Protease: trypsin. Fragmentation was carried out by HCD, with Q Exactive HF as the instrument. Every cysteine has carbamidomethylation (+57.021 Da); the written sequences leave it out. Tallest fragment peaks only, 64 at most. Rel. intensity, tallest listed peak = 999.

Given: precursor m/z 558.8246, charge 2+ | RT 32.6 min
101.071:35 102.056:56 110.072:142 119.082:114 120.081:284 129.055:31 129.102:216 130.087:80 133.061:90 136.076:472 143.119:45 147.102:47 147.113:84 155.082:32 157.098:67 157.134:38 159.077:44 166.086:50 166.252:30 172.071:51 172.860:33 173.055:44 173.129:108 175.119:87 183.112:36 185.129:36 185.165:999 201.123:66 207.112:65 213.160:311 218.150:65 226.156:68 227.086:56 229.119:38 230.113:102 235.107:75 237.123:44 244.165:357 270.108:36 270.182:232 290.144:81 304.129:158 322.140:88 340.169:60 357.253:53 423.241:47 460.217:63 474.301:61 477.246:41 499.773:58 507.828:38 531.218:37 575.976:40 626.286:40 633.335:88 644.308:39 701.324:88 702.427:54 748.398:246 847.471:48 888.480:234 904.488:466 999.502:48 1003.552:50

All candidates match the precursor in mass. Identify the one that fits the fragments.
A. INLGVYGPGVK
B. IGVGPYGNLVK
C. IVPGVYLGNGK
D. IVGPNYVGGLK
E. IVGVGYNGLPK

IVGVGYNGLPK, choice E. For the b and y ions, the match counts are 2 for A, 4 for B, 4 for C, 6 for D and 9 for E.

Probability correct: 99%
Peak identities: {"147.11": "y1 +K", "244.17": "y2 +P", "357.25": "y3 +L", "748.40": "y7", "847.47": "y8 +V", "904.49": "y9 +G", "1003.55": "y10 +V", "213.16": "b2 +IV", "270.18": "b3 +G", "129.10": "y1-H2O", "130.09": "y1-NH3", "226.16": "y2-H2O", "185.17": "a2", "157.10": "int. VG", "172.07": "int. NG", "136.08": "Imm-Y"}